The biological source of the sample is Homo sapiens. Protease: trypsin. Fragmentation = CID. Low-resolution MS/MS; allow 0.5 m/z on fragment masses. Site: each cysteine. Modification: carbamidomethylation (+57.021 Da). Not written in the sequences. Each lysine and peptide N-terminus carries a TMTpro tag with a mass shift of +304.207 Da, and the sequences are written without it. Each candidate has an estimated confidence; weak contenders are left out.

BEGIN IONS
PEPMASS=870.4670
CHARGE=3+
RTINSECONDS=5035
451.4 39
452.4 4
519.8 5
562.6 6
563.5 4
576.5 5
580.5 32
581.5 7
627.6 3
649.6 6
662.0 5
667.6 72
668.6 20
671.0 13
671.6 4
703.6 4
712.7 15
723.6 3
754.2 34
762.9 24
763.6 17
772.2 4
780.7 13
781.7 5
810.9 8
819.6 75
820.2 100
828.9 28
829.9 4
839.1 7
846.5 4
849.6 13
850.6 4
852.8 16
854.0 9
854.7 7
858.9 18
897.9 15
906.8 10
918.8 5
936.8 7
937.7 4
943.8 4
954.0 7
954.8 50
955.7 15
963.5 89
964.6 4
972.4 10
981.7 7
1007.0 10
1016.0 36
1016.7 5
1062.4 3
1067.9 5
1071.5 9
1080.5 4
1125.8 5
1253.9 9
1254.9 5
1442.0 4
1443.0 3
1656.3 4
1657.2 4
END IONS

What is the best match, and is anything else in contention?
SLAFEEGSQSTTISSLSEK
Reliability: 0.99

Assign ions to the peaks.
- 451.4: y1
- 452.4: y1 isotope
- 562.6: y2-H2O
- 576.5: b3
- 580.5: y2
- 581.5: y2 isotope
- 627.6: b9^2
- 649.6: y3-H2O
- 662.0: b10-H2O^2
- 667.6: y3
- 668.6: y3 isotope
- 671.0: b10^2
- 712.7: b11-H2O^2
- 723.6: b4
- 762.9: b12-H2O^2
- 772.2: b12^2
- 780.7: y4
- 781.7: y4 isotope
- 819.6: b13-H2O^2
- 828.9: b13^2
- 849.6: y5-H2O
- 850.6: y5-H2O isotope
- 852.8: b5
- 854.0: b5 isotope
- 906.8: b15-H2O^2
- 936.8: y6-H2O
- 954.8: y6
- 955.7: y6 isotope
- 972.4: b16^2
- 981.7: b6
- 1007.0: b17-H2O^2
- 1016.0: b17^2
- 1067.9: y7
- 1071.5: b18-H2O^2
- 1125.8: b8
- 1253.9: b9
- 1254.9: b9 isotope
- 1442.0: b11
- 1443.0: b11 isotope

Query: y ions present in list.
y1, y2, y3, y4, y6 and y7.